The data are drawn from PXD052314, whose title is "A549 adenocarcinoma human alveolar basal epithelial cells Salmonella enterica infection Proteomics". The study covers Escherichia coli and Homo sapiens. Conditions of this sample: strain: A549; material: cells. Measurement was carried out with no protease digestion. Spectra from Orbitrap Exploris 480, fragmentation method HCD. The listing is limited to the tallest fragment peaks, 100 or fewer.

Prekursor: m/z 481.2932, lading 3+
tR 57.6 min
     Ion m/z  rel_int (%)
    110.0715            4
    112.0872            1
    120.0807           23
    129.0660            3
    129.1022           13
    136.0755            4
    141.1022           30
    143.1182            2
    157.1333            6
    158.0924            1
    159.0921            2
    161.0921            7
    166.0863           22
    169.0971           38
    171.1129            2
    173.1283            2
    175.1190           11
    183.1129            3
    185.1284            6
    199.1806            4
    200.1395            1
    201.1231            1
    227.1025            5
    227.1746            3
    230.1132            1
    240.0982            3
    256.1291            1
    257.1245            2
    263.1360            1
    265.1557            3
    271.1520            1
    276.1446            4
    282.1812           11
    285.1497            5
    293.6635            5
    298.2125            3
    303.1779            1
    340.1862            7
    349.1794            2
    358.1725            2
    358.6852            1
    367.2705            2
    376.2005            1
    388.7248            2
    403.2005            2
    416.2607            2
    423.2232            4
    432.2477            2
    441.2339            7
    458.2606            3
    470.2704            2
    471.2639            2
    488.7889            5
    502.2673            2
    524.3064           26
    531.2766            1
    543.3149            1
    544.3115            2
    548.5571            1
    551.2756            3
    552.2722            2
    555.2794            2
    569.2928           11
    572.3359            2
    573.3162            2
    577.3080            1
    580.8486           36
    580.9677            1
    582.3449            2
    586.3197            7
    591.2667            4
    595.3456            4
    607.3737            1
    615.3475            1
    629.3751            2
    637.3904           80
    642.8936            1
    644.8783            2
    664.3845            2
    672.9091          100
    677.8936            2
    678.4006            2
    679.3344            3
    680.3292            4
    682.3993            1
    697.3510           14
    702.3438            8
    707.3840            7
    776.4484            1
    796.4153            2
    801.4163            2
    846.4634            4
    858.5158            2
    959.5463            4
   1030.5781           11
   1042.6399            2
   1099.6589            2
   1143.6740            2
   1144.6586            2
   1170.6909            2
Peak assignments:
m/z 112.0872: imm R-NH3
m/z 136.0755: imm Y
m/z 141.1022: a2
m/z 157.1333: AL-CO internal
m/z 158.0924: y1-NH3
m/z 169.0971: b2
m/z 175.1190: y1
m/z 185.1284: AL internal
m/z 199.1806: LI-CO internal
m/z 227.1746: LI internal
m/z 282.1812: b3
m/z 298.2125: ALI internal
m/z 303.1779: y2
m/z 416.2607: y3
m/z 432.2477: y6 2+
m/z 488.7889: y7 2+
m/z 524.3064: y8 2+
m/z 572.3359: y9-NH3 2+
m/z 580.8486: y9 2+
m/z 637.3904: y10 2+
m/z 672.9091: y11 2+
m/z 707.3840: y5
m/z 846.4634: y6-NH3
m/z 959.5463: y7-NH3
m/z 1030.5781: y8-NH3
ID: PALIALRYQLQR
Estimated confidence: very high, 99%
Elemental formula: C66H112N20O16
Matched intensity: 60%
Cleavages seen: 10 of 11
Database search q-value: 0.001
Neutral mass: 1440.858 Da
Residues the ladder does not order: Y8-Q9